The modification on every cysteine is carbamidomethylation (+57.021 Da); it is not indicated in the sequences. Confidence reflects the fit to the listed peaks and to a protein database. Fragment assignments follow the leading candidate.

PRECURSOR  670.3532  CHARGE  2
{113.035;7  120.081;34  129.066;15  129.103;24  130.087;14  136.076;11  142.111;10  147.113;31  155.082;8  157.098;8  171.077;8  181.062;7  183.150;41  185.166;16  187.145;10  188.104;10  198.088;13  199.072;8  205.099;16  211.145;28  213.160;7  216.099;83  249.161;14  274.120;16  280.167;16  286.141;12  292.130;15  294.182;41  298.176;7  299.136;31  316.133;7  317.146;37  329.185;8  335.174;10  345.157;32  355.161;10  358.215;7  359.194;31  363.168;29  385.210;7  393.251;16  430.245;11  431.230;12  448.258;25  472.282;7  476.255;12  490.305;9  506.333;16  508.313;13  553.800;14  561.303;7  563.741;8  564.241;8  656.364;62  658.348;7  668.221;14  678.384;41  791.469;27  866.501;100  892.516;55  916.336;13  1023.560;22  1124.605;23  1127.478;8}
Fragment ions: 120.081: Imm-F; 129.103: y1-H2O; 130.087: y1-NH3; 147.113: y1; 185.166: int(IV-CO); 188.104: a2; 198.088: b2-H2O; 199.072: b2-NH3; 213.160: int(IV); 216.099: b2; 286.141: int(LGD); 294.182: y2; 299.136: b3-H2O; 317.146: b3; 385.210: int(GDIV); 393.251: y3; 506.333: y4; 553.800: y10-H2O++; 678.384: y6; 791.469: y7; 892.516: y8; 1023.560: y9; 1124.605: y10
Proposed peptides:
  TNTMTLGDIVFK (high)
Elemental formula: C59H98N14O19S | Error: +4.9 ppm | Observed mass: 1338.692 Da

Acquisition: Organism(s): Homo sapiens. Sample conditions: method: Q Exactive, LC-MS/MS. Ion dissociation was performed by HCD.